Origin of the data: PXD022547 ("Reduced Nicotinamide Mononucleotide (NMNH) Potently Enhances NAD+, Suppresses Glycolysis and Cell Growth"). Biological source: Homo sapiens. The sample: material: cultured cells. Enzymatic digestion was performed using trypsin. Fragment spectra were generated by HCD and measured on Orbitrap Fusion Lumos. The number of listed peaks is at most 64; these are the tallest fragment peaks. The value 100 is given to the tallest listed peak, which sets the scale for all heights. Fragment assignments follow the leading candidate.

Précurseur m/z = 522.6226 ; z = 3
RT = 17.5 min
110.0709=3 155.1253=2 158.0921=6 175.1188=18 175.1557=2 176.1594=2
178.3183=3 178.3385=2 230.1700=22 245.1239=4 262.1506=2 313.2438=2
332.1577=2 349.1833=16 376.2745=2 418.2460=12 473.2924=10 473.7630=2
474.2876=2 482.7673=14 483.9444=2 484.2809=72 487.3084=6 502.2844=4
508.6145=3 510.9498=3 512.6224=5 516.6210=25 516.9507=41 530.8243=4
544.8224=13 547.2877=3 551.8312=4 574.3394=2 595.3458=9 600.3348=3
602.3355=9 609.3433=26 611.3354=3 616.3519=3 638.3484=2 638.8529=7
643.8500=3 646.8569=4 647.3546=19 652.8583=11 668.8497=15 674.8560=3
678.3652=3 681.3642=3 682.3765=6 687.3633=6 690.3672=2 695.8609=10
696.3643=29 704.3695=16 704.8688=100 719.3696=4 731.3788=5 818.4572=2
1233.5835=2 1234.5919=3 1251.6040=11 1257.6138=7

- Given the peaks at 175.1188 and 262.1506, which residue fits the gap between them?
  Difference 87.0318, in line with serine (S) (residue mass 87.0320).

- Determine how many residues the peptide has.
  9 amino acid residues.

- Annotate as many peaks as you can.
  * 158.09 = y1-NH3
* 175.12 = y1
* 230.17 = intact tag
* 245.12 = y2-NH3
* 262.15 = y2
* 332.16 = y3-NH3
* 349.18 = y3
* 418.25 = y5 2+
* 473.29 = b2
* 473.76 = y6-H2O 2+
* 482.77 = y6 2+
* 484.28 = y8 3+
* 487.31 = internal K[TMT6plex]E
* 516.62 = prec-H2O 3+
* 516.95 = prec-NH3 3+
* 544.82 = b5 2+
* 547.29 = y7 2+
* 574.34 = a3
* 600.33 = b6-H2O 2+
* 602.34 = b3
* 609.34 = b6 2+
* 616.35 = internal K[TMT6plex]EE
* 643.85 = b7-H2O 2+
* 652.86 = b7 2+
* 687.36 = b8-H2O 2+
* 731.38 = b4
* 818.46 = y5-NH3

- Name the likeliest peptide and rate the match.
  {"DK[TMT6plex]EEK[TMT6plex]ESSR": "99%"}